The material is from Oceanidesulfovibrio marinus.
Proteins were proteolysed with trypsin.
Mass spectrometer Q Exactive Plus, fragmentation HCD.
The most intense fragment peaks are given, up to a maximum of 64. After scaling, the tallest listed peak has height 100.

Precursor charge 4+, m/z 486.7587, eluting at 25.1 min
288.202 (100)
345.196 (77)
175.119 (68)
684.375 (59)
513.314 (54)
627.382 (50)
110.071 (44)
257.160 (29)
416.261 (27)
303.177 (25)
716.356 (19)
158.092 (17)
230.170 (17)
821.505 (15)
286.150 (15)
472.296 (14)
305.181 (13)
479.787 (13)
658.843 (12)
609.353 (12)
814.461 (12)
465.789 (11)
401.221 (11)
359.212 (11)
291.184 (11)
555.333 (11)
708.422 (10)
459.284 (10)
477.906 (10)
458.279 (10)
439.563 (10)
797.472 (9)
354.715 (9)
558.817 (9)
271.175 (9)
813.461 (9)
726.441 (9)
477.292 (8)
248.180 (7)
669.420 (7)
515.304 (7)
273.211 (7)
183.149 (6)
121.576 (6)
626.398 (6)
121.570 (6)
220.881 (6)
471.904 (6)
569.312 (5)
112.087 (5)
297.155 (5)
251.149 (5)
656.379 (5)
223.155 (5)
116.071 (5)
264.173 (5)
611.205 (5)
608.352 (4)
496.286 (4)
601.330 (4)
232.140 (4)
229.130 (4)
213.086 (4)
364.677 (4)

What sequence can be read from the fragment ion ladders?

The precursor ion at m/z 486.7587 carries charge 4+, so its neutral mass is 1943.006 Da.

From the C-terminus, the y series, with water plus one proton (19.018) as its origin:
y1 175.119: +156.101 = R
y2 303.177: +128.058 = Q
y3 416.261: +113.084 = L/I
y4 513.314: +97.053 = P
Going from the last y ion to the whole peptide (MH+): 1430.70 = a stretch of undetermined residues

b ions in order from the N-terminus, measured from a proton (1.007):
b1 359.212: +358.205 = E with the terminal +229.16
b2 472.296: +113.084 = L/I
b3 609.353: +137.057 = H
b4 708.422: +99.069 = V
b5 821.505: +113.083 = L/I

The complement of y 513.314 lies 610.20 from b 821.505: a stretch of undetermined residues

Reading, N- to C-terminus: (tmt)-ELHVL(610.20 Da)PLQR (unresolved stretches are given as masses). Read L as L or I.

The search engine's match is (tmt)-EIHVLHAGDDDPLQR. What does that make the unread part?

HAGDDD accounts for the 610.20 gap (calc. 610.198).
Total: 1943.006 Da calculated, 1943.006 Da from the precursor.

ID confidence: 99%
Fragment matches: imm(H) 110.071, imm(R-NH3) 112.087, y1-NH3 158.092, y1 175.119, internal DP 213.086, internal IH-CO 223.155, whole tag 230.170, internal IH 251.149, y4 2+ 257.160, y2-NH3 286.150, y2 303.177, b3 2+ 305.181, b4 2+ 354.715, b1 359.212, b9 3+ 401.221, y3 416.261, b10 3+ 439.563, b2 472.296, b11 3+ 477.906, b6 2+ 479.787, y4-NH3 496.286, y4 513.314, b7 2+ 515.304, b9 2+ 601.330, b3 609.353, b10 2+ 658.843, b4 708.422, b11 2+ 716.356, b5 821.505